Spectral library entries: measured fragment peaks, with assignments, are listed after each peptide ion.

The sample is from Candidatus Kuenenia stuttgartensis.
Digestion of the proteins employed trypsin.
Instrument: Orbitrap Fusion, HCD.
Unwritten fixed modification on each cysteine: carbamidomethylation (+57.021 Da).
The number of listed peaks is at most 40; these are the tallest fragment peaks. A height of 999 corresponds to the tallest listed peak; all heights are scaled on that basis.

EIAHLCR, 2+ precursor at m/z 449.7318
<pre>
productMz = 122.963 intensity = 145
productMz = 123.131 intensity = 121
productMz = 123.145 intensity = 99
productMz = 130.707 intensity = 90
productMz = 130.722 intensity = 97
productMz = 134.994 intensity = 159
productMz = 136.990 intensity = 152
productMz = 139.017 intensity = 100
productMz = 144.049 intensity = 144
productMz = 148.132 intensity = 91
productMz = 158.142 intensity = 105
productMz = 158.173 intensity = 87
productMz = 169.259 intensity = 94
productMz = 173.471 intensity = 149
productMz = 175.120 intensity = 253 ann = y1
productMz = 178.054 intensity = 436
productMz = 180.050 intensity = 145
productMz = 181.566 intensity = 88
productMz = 195.280 intensity = 108
productMz = 197.130 intensity = 245
productMz = 209.104 intensity = 238 ann = AH internal
productMz = 210.027 intensity = 228
productMz = 210.593 intensity = 93
productMz = 212.022 intensity = 210
productMz = 215.140 intensity = 741 ann = a2
productMz = 227.780 intensity = 85
productMz = 243.135 intensity = 107 ann = b2
productMz = 247.129 intensity = 90
productMz = 293.151 intensity = 778 ann = y4++
productMz = 322.189 intensity = 88 ann = IAH internal
productMz = 328.670 intensity = 347 ann = y5++
productMz = 335.151 intensity = 329 ann = y2
productMz = 355.877 intensity = 87
productMz = 361.027 intensity = 245
productMz = 363.023 intensity = 303
productMz = 405.226 intensity = 147
productMz = 433.221 intensity = 124 ann = b4-H2O
productMz = 440.729 intensity = 309 ann = precursor-H2O++
productMz = 585.296 intensity = 495 ann = y4
productMz = 656.333 intensity = 999 ann = y5
</pre>
Confidence: highly likely, 85%

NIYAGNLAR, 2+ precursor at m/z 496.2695
<pre>
productMz = 136.077 intensity = 74 ann = Y immonium
productMz = 141.103 intensity = 36
productMz = 155.119 intensity = 75
productMz = 175.120 intensity = 58 ann = y1
productMz = 183.114 intensity = 89
productMz = 200.141 intensity = 711 ann = a2
productMz = 207.114 intensity = 21 ann = YA-CO internal
productMz = 228.136 intensity = 134 ann = b2
productMz = 235.109 intensity = 16 ann = YA internal
productMz = 243.110 intensity = 10 ann = AGN internal
productMz = 246.157 intensity = 14 ann = y2
productMz = 249.161 intensity = 13
productMz = 287.141 intensity = 11
productMz = 356.195 intensity = 13 ann = AGNL internal
productMz = 391.200 intensity = 42 ann = b3
productMz = 406.174 intensity = 11 ann = YAGN internal
productMz = 444.243 intensity = 20
productMz = 473.285 intensity = 15 ann = y4
productMz = 513.281 intensity = 11 ann = y5-NH3
productMz = 530.307 intensity = 186 ann = y5
productMz = 584.318 intensity = 10 ann = y6-NH3
productMz = 601.345 intensity = 351 ann = y6
productMz = 747.382 intensity = 34 ann = y7-NH3
productMz = 764.409 intensity = 999 ann = y7
productMz = 774.393 intensity = 11
productMz = 887.478 intensity = 110
</pre>
Confidence: almost certain, 99%